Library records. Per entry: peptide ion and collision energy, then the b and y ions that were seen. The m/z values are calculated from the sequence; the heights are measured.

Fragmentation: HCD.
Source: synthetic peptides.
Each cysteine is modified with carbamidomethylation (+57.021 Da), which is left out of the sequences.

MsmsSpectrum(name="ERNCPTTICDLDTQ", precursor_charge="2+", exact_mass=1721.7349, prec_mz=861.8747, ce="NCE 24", productMz=np.array([1576.673, 1475.625, 1437.599, 1360.598, 1323.556, 1247.514, 1163.525, 1132.487, 972.457, 965.424, 864.377, 859.373, 797.353, 788.840, 758.325, 751.293, 738.316, 680.803, 657.277, 624.261, 591.262, 566.747, 560.225, 486.732, 476.235, 400.194, 363.151, 286.151, 248.124, 147.076]), y=np.array([24, 63, 3, 45, 2, 28, 13, 26, 100, 6, 12, 26, 2, 40, 25, 45, 25, 9, 3, 15, 8, 1, 29, 2, 9, 4, 21, 5, 77, 52]), annotation=["b13", "b12", "y12", "b11", "y11", "b10", "y10", "b9", "b8", "y8", "y7", "b7", "y13 2+", "b13 2+", "b6", "y6", "b12 2+", "b11 2+", "b5", "b10 2+", "y5", "b9 2+", "b4", "b8 2+", "y4", "b3", "y3", "b2", "y2", "y1"])

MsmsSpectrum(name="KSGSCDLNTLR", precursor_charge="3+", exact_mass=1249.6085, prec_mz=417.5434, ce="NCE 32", productMz=np.array([862.372, 748.329, 731.405, 635.245, 616.378, 520.218, 503.294, 389.251, 360.188, 318.126, 288.203, 273.156, 216.134, 195.129, 175.119]), y=np.array([2, 6, 6, 93, 14, 11, 100, 39, 10, 2, 16, 2, 4, 1, 30]), annotation=["b8", "b7", "y6", "b6", "y5", "b5", "y4", "y3", "b4", "b6 2+", "y2", "b3", "b2", "y3 2+", "y1"])

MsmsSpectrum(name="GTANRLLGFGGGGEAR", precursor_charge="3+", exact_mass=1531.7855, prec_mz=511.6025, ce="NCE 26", productMz=np.array([987.537, 930.516, 920.458, 807.374, 783.447, 750.353, 726.426, 687.865, 652.347, 613.342, 603.284, 595.325, 546.263, 500.258, 489.242, 465.761, 432.220, 404.191, 375.680, 375.199, 363.716, 307.174, 302.146, 273.635, 246.156, 245.124, 175.119, 159.076]), y=np.array([4, 15, 2, 35, 33, 10, 24, 52, 21, 12, 100, 5, 38, 7, 24, 4, 8, 4, 11, 3, 3, 2, 10, 6, 10, 5, 2, 6]), annotation=["b10", "b9", "y10", "y9", "b8", "y8", "b7", "y14 2+", "y13 2+", "b6", "y7", "y12 2+", "y6", "b5", "y5", "b9 2+", "y4", "y9 2+", "y8 2+", "y3", "b7 2+", "b6 2+", "y7 2+", "y6 2+", "y2", "y5 2+", "y1", "b2"])

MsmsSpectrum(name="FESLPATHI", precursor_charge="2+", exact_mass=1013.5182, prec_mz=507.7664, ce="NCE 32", productMz=np.array([867.457, 738.414, 651.382, 538.298, 441.246, 370.208, 364.150, 277.118, 269.653, 269.161]), y=np.array([9, 38, 7, 100, 6, 21, 26, 48, 9, 42]), annotation=["y8", "y7", "y6", "y5", "y4", "y3", "b3", "b2", "y5 2+", "y2"])